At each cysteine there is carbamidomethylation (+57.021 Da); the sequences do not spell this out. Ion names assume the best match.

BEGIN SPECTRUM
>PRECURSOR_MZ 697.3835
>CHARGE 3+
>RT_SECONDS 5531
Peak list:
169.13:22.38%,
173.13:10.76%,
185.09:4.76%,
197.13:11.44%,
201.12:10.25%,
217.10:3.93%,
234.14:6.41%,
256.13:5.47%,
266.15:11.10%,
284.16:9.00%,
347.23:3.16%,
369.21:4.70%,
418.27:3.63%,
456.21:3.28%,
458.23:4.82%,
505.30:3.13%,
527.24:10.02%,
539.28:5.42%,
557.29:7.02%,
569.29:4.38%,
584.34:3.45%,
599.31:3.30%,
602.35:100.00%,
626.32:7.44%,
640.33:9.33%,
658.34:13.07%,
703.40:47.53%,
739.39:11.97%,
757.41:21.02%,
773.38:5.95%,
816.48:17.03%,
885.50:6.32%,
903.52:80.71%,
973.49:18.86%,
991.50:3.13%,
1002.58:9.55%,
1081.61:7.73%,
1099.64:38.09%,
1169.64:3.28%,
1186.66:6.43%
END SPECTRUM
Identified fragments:
| m/z | ion |
|---|---|
| 169.13 | int(PV-CO) |
| 173.13 | a2 |
| 185.09 | int(SP) |
| 197.13 | int(PV) |
| 201.12 | b2 |
| 234.14 | y2 |
| 256.13 | int(PSA) |
| 266.15 | int(SPV-H2O) |
| 284.16 | int(SPV) |
| 347.23 | y3 |
| 369.21 | int(PSAL) |
| 418.27 | y4 |
| 456.21 | b5-H2O |
| 505.30 | y5 |
| 584.34 | y6-H2O |
| 602.35 | y6 |
| 640.33 | b7-H2O |
| 658.34 | b7 |
| 703.40 | y7 |
| 739.39 | b8-H2O |
| 757.41 | b8 |
| 816.48 | y8 |
| 885.50 | y9-H2O |
| 903.52 | y9 |
| 973.49 | b10-H2O |
| 1002.58 | y10 |
| 1099.64 | y11 |
| 1186.66 | y12 |
Top candidate: LSN[+0.9840]GTLAVFSPVSLTPSALSK
Match confidence: highly likely
PTMs: deamidation on N3; Theoretical neutral mass: 2089.1307 Da; Mass error: -1.0 ppm; Intensity explained: 88%; Bond coverage: 14 of 20; Protein match: Beta-lactamase-like protein (SMACR_01340, A0A8S8ZW49); Position in protein: 148-168; Precursor neutral mass: 2089.129 Da; Order not shown by the fragments: L1-S2, N3-A7, S20-K21

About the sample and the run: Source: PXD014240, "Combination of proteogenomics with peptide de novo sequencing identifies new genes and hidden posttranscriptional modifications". The sample was obtained from Sordaria macrospora. Sample details: strain: R19027 (wild type); genotype: wild type; genome: PRJNA391581; material: mycelium; time: 7 days; medium: BMM liquid medium; method: trypsin digestion, pH 8. Proteolysis: trypsin.